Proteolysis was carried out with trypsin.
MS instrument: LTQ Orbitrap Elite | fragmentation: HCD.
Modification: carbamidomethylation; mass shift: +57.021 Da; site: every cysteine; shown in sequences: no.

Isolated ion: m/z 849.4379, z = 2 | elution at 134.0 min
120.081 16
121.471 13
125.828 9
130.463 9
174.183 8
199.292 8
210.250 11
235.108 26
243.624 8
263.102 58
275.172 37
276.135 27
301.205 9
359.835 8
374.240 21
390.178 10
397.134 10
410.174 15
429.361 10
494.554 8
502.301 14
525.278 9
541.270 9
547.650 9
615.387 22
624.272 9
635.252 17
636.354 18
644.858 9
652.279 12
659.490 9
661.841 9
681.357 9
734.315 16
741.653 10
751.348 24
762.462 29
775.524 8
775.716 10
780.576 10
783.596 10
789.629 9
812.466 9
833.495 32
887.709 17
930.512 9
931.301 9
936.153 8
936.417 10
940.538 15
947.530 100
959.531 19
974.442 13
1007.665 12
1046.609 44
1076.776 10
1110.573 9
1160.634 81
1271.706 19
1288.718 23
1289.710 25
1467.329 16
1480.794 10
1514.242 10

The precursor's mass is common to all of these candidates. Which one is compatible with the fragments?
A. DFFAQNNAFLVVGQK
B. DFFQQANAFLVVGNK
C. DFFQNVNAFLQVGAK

C.

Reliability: very strong
Interpreted peaks: {"imm. F": 120.08, "a2": 235.11, "b2": 263.10, "y3": 275.17, "internal FQ": 276.14, "y4": 374.24, "internal FQN": 390.18, "b3": 410.17, "y5": 502.30, "y6": 615.39, "b5-NH3": 635.25, "y12-NH3 2+": 636.35, "y12 2+": 644.86, "b5": 652.28, "b6-NH3": 734.32, "b6": 751.35, "y7": 762.46, "y8": 833.50, "y9-NH3": 930.51, "b8": 936.42, "y9": 947.53, "y10": 1046.61, "y11": 1160.63, "y12-NH3": 1271.71, "y12": 1288.72}